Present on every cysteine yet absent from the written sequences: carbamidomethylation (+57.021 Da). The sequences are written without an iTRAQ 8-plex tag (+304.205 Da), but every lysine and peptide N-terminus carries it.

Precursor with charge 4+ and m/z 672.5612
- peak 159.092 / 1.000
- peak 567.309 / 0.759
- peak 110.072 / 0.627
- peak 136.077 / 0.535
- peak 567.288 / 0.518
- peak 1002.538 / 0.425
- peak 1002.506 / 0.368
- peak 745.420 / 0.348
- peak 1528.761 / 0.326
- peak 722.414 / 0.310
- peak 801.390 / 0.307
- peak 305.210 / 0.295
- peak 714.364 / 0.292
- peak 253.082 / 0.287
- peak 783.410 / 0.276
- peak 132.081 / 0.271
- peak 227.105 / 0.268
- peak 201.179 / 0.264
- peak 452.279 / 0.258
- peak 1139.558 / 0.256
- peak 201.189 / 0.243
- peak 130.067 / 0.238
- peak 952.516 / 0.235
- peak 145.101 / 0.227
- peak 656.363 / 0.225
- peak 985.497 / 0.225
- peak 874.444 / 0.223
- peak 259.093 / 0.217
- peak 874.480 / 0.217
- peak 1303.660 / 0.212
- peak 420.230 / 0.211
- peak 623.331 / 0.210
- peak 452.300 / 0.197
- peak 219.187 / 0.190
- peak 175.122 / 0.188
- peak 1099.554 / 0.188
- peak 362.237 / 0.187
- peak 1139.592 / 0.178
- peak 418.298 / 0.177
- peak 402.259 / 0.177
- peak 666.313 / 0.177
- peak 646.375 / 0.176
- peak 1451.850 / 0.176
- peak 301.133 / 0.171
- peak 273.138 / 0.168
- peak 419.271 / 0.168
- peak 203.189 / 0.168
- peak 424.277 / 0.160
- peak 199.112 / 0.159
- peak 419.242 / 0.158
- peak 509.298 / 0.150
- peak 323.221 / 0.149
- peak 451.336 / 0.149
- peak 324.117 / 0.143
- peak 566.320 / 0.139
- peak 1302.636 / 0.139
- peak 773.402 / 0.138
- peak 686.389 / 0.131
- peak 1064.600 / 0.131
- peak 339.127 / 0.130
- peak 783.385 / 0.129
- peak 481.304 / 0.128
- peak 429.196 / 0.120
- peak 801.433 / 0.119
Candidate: FDFSWGDPEYHQETLENLR [0.99]
Formula: C115[13C]7H171N30[15N]O38; Mass error: -16.7 ppm; Explained intensity: 37%; Bond coverage: 10 of 18; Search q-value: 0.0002; Precursor neutral mass: 2686.216 Da
Annotated peaks:
- peak 159.092 / 1.000 "immonium W"
- peak 567.309 / 0.759 "b2"
- peak 110.072 / 0.627 "immonium H"
- peak 136.077 / 0.535 "immonium Y"
- peak 567.288 / 0.518 "unknown"
- peak 1002.538 / 0.425 "unknown"
- peak 1002.506 / 0.368 "y8"
- peak 745.420 / 0.348 "y6"
- peak 1528.761 / 0.326 "y12"
- peak 722.414 / 0.310 "unknown"
- peak 801.390 / 0.307 "unknown"
- peak 305.210 / 0.295 "unknown"
- peak 714.364 / 0.292 "b3"
- peak 253.082 / 0.287 "unknown"
- peak 783.410 / 0.276 "b4-H2O"
- peak 132.081 / 0.271 "unknown"
- peak 227.105 / 0.268 "unknown"
- peak 201.179 / 0.264 "unknown"
- peak 452.279 / 0.258 "b1"
- peak 1139.558 / 0.256 "unknown"
- peak 201.189 / 0.243 "unknown"
- peak 130.067 / 0.238 "unknown"
- peak 952.516 / 0.235 "unknown"
- peak 145.101 / 0.227 "unknown"
- peak 656.363 / 0.225 "unknown"
- peak 985.497 / 0.225 "y8-NH3"
- peak 874.444 / 0.223 "unknown"
- peak 259.093 / 0.217 "unknown"
- peak 874.480 / 0.217 "y7"
- peak 1303.660 / 0.212 "unknown"
- peak 420.230 / 0.211 "unknown"
- peak 623.331 / 0.210 "unknown"
- peak 452.300 / 0.197 "unknown"
- peak 219.187 / 0.190 "unknown"
- peak 175.122 / 0.188 "y1"
- peak 1099.554 / 0.188 "unknown"
- peak 362.237 / 0.187 "unknown"
- peak 1139.592 / 0.178 "y9"
- peak 418.298 / 0.177 "unknown"
- peak 402.259 / 0.177 "unknown"
- peak 666.313 / 0.177 "unknown"
- peak 646.375 / 0.176 "unknown"
- peak 1451.850 / 0.176 "unknown"
- peak 301.133 / 0.171 "unknown"
- peak 273.138 / 0.168 "unknown"
- peak 419.271 / 0.168 "unknown"
- peak 203.189 / 0.168 "unknown"
- peak 424.277 / 0.160 "unknown"
- peak 199.112 / 0.159 "unknown"
- peak 419.242 / 0.158 "unknown"
- peak 509.298 / 0.150 "unknown"
- peak 323.221 / 0.149 "unknown"
- peak 451.336 / 0.149 "unknown"
- peak 324.117 / 0.143 "unknown"
- peak 566.320 / 0.139 "unknown"
- peak 1302.636 / 0.139 "y10"
- peak 773.402 / 0.138 "unknown"
- peak 686.389 / 0.131 "a3"
- peak 1064.600 / 0.131 "unknown"
- peak 339.127 / 0.130 "unknown"
- peak 783.385 / 0.129 "unknown"
- peak 481.304 / 0.128 "unknown"
- peak 429.196 / 0.120 "unknown"
- peak 801.433 / 0.119 "unknown"

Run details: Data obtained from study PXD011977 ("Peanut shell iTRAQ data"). The material is from Arachis hypogaea. Conditions of this sample: run type: fraction series; material: shell; extract: high-pH reversed-phase peptide fraction; itraq channels: mixed treatment conditions. Digestion was done with trypsin. Data were collected on TripleTOF 5600.